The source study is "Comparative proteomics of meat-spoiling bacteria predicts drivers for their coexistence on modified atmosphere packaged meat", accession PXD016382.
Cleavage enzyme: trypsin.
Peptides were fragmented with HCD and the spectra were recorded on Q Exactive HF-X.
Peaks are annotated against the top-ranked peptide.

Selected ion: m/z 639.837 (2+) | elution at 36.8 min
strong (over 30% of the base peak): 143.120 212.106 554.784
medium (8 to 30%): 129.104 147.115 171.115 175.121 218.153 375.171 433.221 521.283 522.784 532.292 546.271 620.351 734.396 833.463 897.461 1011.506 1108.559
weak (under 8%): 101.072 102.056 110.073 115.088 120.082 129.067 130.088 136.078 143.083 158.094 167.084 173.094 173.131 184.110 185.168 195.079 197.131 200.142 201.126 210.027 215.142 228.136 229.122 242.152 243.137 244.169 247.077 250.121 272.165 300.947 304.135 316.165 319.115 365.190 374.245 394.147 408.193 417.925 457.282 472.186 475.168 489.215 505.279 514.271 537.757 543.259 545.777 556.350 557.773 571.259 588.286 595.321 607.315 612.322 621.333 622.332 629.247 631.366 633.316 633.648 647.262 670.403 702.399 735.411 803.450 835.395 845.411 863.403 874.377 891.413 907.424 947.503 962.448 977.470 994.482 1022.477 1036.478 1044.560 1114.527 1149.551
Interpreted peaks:
147.115	y1 +K
218.153	y2 +A
374.245	y4 +GV
521.283	y5 +M[+15.9949]
620.351	y6 +V
734.396	y7 +N
897.461	y8 +Y
1011.506	y9 +N
1108.559	y10 +P
554.784	y10^2
171.115	b2 +AV
962.448	b9
129.104	y1-18
130.088	y1-17
200.142	y2-18
201.126	y2-17
457.282	y5-64
556.350	y6-64
833.463	y8-64
947.503	y9-64
994.482	y9-17
1044.560	y10-64
522.784	y10-64^2
546.271	y10-17^2
365.190	b4-17
143.120	a2
184.110	internal PN-28
197.131	internal VP
212.106	internal PN
228.136	internal GVA
304.135	internal VM[+15.9949]G
375.171	internal PNY
489.215	internal PNYN
588.286	internal PNYNV
136.078	immonium Y
Assignment: AVPNYNVM[+15.9949]GVAK - 99%
Mods: oxidation on M8 | Chemical formula: C56H91N15O17S | Explained intensity: 69% | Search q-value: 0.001 | Organism: Carnobacterium divergens | Neutral mass: 1277.659 Da | Residues the ladder does not order: A1-V2